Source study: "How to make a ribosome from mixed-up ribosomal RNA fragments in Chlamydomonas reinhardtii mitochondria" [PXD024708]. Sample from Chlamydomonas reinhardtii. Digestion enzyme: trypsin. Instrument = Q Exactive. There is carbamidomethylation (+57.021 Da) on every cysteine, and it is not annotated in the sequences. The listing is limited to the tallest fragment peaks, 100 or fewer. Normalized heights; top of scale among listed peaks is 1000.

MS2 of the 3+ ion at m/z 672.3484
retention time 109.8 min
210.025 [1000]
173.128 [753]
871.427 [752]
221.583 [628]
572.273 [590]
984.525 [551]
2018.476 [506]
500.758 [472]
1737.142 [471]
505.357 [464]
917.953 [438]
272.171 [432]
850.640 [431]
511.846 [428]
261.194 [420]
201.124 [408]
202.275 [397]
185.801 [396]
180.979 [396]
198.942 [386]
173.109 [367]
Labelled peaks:
  272.171 y2 +PR
  572.273 y5 +GEN
  871.427 y8 +DAL
  984.525 y9 +L
  201.124 b2 +SL
  173.128 a2
Shortlist:
1) SLLHESNLHLDALGENPR, probability 0.90
Elemental formula: C86H139N27O29; Calculated monoisotopic mass: 2014.0232 Da; Matched intensity: 33%; Cleavages seen: 5 of 17; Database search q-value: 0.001; Order not shown by the fragments: S1-L2, L3-H9, D11-L13, G14-N16, P17-R18